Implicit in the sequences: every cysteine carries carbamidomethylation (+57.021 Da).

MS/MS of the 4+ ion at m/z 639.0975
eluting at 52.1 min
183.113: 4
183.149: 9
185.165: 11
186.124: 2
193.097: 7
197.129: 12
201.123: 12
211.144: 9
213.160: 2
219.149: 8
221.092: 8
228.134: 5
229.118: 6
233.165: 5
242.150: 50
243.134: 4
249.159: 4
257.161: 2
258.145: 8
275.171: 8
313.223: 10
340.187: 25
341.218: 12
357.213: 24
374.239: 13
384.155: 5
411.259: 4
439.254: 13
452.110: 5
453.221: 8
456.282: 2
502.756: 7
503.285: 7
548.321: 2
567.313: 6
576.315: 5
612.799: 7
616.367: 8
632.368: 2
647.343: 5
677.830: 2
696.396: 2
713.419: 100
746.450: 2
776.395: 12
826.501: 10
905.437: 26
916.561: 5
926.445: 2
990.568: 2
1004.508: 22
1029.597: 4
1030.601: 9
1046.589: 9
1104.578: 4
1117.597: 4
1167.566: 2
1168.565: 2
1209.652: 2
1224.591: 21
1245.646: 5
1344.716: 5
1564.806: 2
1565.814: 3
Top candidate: GALVPVLHEAQ[+0.9840]EVYGYLPLEVQK - medium, 75%
Interpreted peaks:
713.419,y6
242.150,b3
340.187,int PLE
357.213,y6++
439.254,int PLEV
374.239,y3
341.218,b4
201.123,int EV-CO
197.129,int VP
185.165,int LV-CO
313.223,a4
826.501,y7
211.144,int LP
1046.589,y9
183.149,int LP-CO
616.367,y5
258.145,y2-NH3
275.171,y2
221.092,int YG
193.097,int YG-CO
503.285,y4
567.313,int PLEVQ
229.118,int EV
1245.646,b12
228.134,int VQ
384.155,int YGY
1344.716,b13
576.315,int PVLHE
243.134,int LE
1565.814,b15 isotope
1209.652,y10
1564.806,b15
257.161,y2-H2O
696.396,y6-NH3
213.160,int LV

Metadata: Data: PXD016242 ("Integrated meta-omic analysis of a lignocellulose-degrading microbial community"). Sample conditions: organism: SEM1b microbial consortium (Ruminiclostridium thermocellum, Coprothermobacter proteolyticus, Methanothermobacter thermautotrophicus and others); material: cells from culture; medium: spruce cellulose medium; time: 13 h. The peptides result from digestion with trypsin. The instrument was Q Exactive, and the fragmentation method was HCD.